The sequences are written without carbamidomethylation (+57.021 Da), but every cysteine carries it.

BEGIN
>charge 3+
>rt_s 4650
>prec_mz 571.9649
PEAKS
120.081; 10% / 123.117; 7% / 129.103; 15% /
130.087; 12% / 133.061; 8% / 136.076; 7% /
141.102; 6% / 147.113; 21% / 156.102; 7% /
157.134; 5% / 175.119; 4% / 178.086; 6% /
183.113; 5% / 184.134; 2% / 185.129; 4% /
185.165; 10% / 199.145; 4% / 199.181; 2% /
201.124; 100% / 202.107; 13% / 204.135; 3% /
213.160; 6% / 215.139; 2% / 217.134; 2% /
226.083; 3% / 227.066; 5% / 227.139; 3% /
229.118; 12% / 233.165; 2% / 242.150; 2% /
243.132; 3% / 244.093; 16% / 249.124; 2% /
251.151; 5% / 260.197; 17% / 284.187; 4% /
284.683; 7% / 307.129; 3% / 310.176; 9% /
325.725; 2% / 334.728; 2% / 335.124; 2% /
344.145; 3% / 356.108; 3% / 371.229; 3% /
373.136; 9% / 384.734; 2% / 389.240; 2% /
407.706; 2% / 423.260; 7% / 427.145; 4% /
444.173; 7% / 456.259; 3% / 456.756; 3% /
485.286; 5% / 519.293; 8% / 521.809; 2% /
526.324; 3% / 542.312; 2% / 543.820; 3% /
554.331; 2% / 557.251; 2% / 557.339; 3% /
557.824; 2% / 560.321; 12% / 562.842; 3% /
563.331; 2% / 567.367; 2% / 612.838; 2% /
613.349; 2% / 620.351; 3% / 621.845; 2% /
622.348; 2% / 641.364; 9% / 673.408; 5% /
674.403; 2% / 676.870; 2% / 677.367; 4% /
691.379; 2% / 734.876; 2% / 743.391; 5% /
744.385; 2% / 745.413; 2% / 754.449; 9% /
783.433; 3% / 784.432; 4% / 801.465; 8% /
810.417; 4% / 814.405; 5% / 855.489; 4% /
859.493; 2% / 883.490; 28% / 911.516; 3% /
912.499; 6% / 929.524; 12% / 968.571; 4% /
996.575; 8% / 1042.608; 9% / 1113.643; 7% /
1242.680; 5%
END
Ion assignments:
y1 +K: 147.113
y2 +Y: 310.176
y3 +L: 423.260
y4 +H: 560.321
y5 +I: 673.408
y6 +Q: 801.465
y7 +Q: 929.524
y8 +L: 1042.608
y8++: 521.809
y9 +A: 1113.643
y10 +E: 1242.680
y10++: 621.845
y12++ +DQ: 743.391
b2 +DI: 229.118
b3 +D: 344.145
y1-H2O: 129.103
y1-NH3: 130.087
y4-H2O: 542.312
y6-NH3: 784.432
y7-NH3: 912.499
y7-NH3++: 456.756
y10-H2O++: 612.838
y11-H2O++: 676.870
y11-NH3++: 677.367
y12-NH3++: 734.876
a2: 201.124
int AL-CO: 157.134
int AL: 185.129
int LQ: 242.150
int DQ: 244.093
int IH: 251.151
int DQE: 373.136
int DQEA: 444.173
imm Y: 136.076
y10++ M+1: 622.348
Peptide call: DIDQEALQQIHLYK (0.99)
PTMs: none | Theoretical neutral mass: 1712.8733 Da | Precursor mass error: -0.3 ppm | Matched intensity: 52% | Cleavages seen: 12 of 13 | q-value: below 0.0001 | Species: Mus musculus | Order not shown by the fragments: D1-I2

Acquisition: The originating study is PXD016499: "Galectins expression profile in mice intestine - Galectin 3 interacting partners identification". The sample was obtained from Mus musculus. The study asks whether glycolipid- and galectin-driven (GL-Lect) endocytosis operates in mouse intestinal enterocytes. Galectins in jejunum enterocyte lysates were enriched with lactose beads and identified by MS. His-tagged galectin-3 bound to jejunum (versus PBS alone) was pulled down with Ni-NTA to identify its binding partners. Digestion of the proteins employed trypsin. Spectra were acquired by HCD fragmentation.